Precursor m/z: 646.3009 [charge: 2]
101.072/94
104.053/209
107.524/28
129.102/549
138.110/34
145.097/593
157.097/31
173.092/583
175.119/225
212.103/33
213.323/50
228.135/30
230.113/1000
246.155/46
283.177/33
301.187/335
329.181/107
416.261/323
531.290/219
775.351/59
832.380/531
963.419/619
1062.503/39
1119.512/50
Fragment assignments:
y1	175.12
y2	246.16
y4	416.26
y5	531.29
y7	775.35
y8	832.38
y9	963.42
y11	1119.51
b2	173.09
b3	230.11
b4	329.18
b3-H2O	212.10
a2	145.10
a4	301.19
internal GV-CO	129.10
internal GV	157.10
internal AGV	228.14
imm M	104.05
First choice: TAGVMGEDDAVAR - confident
Modifications: none
Elemental formula: C51H86N16O21S
Precursor error: -0.1 ppm
Cleavages seen: 9 of 12
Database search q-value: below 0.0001
Order not fixed by the main ion series: T1-A2, E7-D8, A10-V11

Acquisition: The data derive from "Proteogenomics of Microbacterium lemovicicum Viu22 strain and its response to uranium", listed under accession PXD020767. Organism(s): Microbacterium sp. LEw-1055. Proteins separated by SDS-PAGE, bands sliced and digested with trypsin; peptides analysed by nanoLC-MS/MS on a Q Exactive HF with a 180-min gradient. Conditions of this sample: strain: Viu22. Protease for the digest: trypsin. Data were collected on Q Exactive HF.